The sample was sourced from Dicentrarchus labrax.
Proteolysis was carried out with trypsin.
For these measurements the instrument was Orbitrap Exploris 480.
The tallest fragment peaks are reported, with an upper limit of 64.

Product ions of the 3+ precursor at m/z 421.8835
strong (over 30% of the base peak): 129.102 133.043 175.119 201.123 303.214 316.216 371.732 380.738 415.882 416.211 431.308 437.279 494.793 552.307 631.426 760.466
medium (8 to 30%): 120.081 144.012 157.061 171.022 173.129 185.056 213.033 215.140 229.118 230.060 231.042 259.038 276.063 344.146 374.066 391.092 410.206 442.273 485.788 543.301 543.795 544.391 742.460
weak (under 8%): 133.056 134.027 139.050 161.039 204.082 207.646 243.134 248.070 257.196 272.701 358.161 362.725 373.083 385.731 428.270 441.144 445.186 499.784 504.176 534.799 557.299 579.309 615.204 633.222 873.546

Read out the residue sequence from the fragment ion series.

Since the precursor at m/z 421.8835 has charge 3+, its neutral mass is 1262.629 Da.

Stepping through the y ions from the C-terminus, beginning from water plus a proton (19.018):
y1 175.119: +156.101 = R
y2 303.214: +128.095 = K
y3 431.308: +128.094 = K
y4 544.391: +113.083 = L/I
y5 631.426: +87.035 = S
y6 760.466: +129.040 = E
y7 873.546: +113.080 = L/I
Mass difference, last y ion to MH+: 390.09 = residues left unassigned

b series from the N-terminal end, starting value H+ (1.007):
b2 276.063: +275.056 = a gap (could be C(+57.02) + D, in either order)
b3 391.092: +115.029 = D
b4 504.176: +113.084 = L/I
b5 633.222: +129.046 = E

Result: {275.056}DLESLKKR, incomplete where a mass is shown. Mass does not tell L from I, so L stands for either.

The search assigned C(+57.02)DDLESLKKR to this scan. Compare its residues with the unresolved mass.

Gap 275.056 -> C(+57.02)D (275.058)
The peptide's calculated mass is 1262.629 Da.

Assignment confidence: 99%
Peak identities: 133.043 (a1), 173.129 (SL-CO internal), 175.119 (y1), 201.123 (SL internal), 207.646 (y3-NH3 2+), 215.140 (LE-CO internal), 229.118 (DL internal), 243.134 (LE internal), 248.070 (a2), 257.196 (KK internal), 272.701 (y4 2+), 276.063 (b2), 303.214 (y2), 316.216 (y5 2+), 344.146 (DDL internal), 358.161 (DLE internal), 371.732 (y6-H2O 2+), 373.083 (b3-H2O), 380.738 (y6 2+), 391.092 (b3), 415.882 (p-H2O 3+), 416.211 (p-NH3 3+), 428.270 (y7-H2O 2+), 431.308 (y3), 437.279 (y7 2+), 485.788 (y8-H2O 2+), 494.793 (y8 2+), 504.176 (b4), 543.301 (y9-H2O 2+), 543.795 (y9-NH3 2+), 544.391 (y4), 552.307 (y9 2+), 615.204 (b5-H2O), 631.426 (y5), 633.222 (b5), 742.460 (y6-H2O), 760.466 (y6), 873.546 (y7)